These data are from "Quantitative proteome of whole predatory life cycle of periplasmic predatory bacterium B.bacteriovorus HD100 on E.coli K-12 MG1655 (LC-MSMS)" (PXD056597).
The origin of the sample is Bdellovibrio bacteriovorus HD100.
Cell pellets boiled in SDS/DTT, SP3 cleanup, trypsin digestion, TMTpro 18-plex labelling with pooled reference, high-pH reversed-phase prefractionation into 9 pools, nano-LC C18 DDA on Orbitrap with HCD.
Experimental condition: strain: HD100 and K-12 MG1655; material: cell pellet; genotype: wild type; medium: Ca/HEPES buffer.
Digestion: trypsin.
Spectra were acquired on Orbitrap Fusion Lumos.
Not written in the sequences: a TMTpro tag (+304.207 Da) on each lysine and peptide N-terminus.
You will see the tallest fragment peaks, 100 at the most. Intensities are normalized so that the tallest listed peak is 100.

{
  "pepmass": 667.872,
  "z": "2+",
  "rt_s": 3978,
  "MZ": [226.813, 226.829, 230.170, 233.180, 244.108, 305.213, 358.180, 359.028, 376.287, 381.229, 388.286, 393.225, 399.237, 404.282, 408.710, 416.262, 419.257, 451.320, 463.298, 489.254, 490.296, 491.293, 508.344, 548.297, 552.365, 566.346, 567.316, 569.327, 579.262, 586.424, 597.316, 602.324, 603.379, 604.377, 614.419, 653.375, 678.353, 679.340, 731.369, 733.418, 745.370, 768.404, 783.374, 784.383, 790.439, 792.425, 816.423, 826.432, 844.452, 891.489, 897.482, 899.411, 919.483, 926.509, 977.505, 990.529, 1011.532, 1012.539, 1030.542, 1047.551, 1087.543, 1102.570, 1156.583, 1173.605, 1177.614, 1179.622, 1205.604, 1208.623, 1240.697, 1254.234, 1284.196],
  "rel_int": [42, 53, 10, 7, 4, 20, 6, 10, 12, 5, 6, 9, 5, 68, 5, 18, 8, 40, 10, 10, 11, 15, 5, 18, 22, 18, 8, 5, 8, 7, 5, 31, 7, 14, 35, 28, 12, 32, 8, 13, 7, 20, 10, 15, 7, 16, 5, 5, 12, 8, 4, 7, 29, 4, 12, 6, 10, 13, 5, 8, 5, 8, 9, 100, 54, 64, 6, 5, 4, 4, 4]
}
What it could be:
1. WLEGEIQR - 98%
Modifications: only the fixed ones
Chemical formula: C54[13C]7H96N14[15N]2O17
Calculated mass: 1333.7315 Da
Bond coverage: 5 of 7
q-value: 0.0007
Source protein: Solute-binding protein family 3/N-terminal domain-containing protein (Bd0689, Q6MPZ9)
Order not fixed by the main ion series: I6-R8
Annotated peaks:
- 305.213: cleaved tag
- 399.237: y_3-NH3+
- 416.262: y_3+
- 463.298: a_1+
- 491.293: b_1+
- 602.324: y_5+
- 604.377: b_2+
- 731.369: y_6+
- 733.418: b_3+
- 790.439: b_4+
- 826.432: y_7-H2O+
- 844.452: y_7+
- 891.489: a_5+
- 919.483: b_5+